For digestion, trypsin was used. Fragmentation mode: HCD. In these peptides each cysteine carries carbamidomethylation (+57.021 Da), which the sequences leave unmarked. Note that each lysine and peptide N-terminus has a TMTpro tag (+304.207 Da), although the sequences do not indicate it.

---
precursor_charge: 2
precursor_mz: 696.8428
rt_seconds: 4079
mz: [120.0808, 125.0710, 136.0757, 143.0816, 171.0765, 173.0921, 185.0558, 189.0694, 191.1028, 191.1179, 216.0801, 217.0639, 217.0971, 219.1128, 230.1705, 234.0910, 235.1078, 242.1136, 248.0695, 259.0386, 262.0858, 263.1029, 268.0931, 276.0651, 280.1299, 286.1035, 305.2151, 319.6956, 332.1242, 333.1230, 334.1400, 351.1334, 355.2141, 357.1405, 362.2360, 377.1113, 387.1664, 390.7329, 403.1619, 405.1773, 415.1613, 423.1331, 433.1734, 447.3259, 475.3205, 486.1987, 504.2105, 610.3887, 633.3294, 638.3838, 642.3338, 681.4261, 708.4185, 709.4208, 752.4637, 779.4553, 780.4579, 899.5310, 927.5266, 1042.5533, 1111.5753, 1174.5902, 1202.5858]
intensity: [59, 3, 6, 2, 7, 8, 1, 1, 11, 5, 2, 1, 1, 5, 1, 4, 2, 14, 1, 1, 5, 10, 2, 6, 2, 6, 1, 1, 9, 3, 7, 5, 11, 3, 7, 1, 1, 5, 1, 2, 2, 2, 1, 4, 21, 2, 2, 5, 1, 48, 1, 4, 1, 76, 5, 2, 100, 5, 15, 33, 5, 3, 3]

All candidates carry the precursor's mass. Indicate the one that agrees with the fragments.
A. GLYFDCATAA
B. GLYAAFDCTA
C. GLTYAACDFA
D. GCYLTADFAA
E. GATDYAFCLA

The answer is B. The matched b and y ions number 3 for A, 10 for B, 2 for C, 1 for D and 1 for E.

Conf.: high, 99%
Peak assignments:
mz,ion
120.08,imm(F)
136.08,imm(Y)
143.08,int AA
173.09,y2-H2O
191.10,y2
191.12,int AF-CO
219.11,int AF
234.09,int CT-CO
235.11,int YA
248.07,int DC-CO
262.09,int CT
263.10,int FD
276.07,int DC
305.22,intact tag
333.12,y3-H2O
334.14,int AFD
351.13,y3
362.24,b1
377.11,int DCT
405.18,int AAFD
423.13,int FDC
447.33,a2
475.32,b2
610.39,a3
638.38,b3
681.43,a4
709.42,b4
752.46,a5
780.46,b5
899.53,a6
927.53,b6
1042.55,b7
1174.59,a8
1202.59,b8